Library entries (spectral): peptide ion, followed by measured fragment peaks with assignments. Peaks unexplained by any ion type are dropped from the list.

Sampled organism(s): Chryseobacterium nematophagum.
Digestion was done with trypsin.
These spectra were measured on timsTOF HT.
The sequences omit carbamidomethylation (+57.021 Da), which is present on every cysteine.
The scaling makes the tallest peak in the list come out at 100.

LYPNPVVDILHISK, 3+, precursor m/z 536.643
1120.673:100 <y10>
924.551:63 <y8>
825.483:45 <y7>
484.290:22 <y4>
1331.776:18 <y12>
1023.619:17 <y9>
597.369:16 <y5>
710.461:14 <y6>
1234.718:13 <y11>
637.388:9 <int. PVVDIL>
408.225:8 <int. PNPV>
479.264:8 <int. DILH>
249.161:8 <a2>
622.319:8 <int. PNPVVD>
411.223:7 <int. PVVD>
1217.684:7 <y11-NH3>
347.226:6 <y3>
657.877:5 <y12-NH3++>
251.153:5 <int. LH>
Estimated probability: 0.99

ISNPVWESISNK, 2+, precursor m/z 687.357
1059.549:100 <y9>
863.427:63 <y7>
1173.592:36 <y10>
677.347:29 <y6>
548.306:18 <y5>
1260.625:14 <y11>
962.496:10 <y8>
348.188:7 <y3>
297.156:6 <b3-H2O>
512.253:5 <int. PVWE>
659.338:5 <y6-H2O>
1155.588:4 <y10-H2O>
315.166:4 <b3>
398.206:4 <int. SNPV>
697.369:4 <b6>
511.288:4 <b5>
412.217:4 <b4>
826.410:3 <b7>
913.441:3 <b8>
521.268:3 <y9-H2O++>
845.413:3 <y7-H2O>
311.171:3 <int. NPV>
846.398:2 <y7-NH3>
Estimated probability: 0.99

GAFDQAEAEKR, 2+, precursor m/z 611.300
1221.590:100 <p>
946.461:54 <y8>
703.374:48 <y6>
1093.529:40 <y9>
831.432:37 <y7>
632.338:30 <y5>
814.408:17 <y7-NH3>
602.292:12 <p-H2O++>
503.294:11 <y4>
929.438:8 <y8-NH3>
391.164:7 <b4>
1164.559:5 <y10>
303.214:4 <y2>
519.218:4 <b5>
373.151:4 <b4-H2O>
263.103:3 <int. FD>
407.216:3 <y7-H2O++>
602.784:2 <p-NH3++>
582.792:2 <y10++>
276.133:2 <b3>
Estimated probability: 0.99

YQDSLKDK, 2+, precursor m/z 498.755
705.379:100 <y6>
816.411:54 <y7-NH3>
833.435:30 <y7>
815.414:22 <y7-H2O>
996.501:21 <p>
590.349:19 <y5>
390.234:18 <y3>
408.214:10 <y7-H2O++>
687.365:9 <y6-H2O>
850.390:7 <b7>
503.314:7 <y4>
262.141:5 <y2>
292.127:5 <b2>
372.225:5 <y3-H2O>
331.122:3 <int. QDS>
407.162:3 <b3>
444.241:2 <int. DSLK>
Estimated probability: 0.99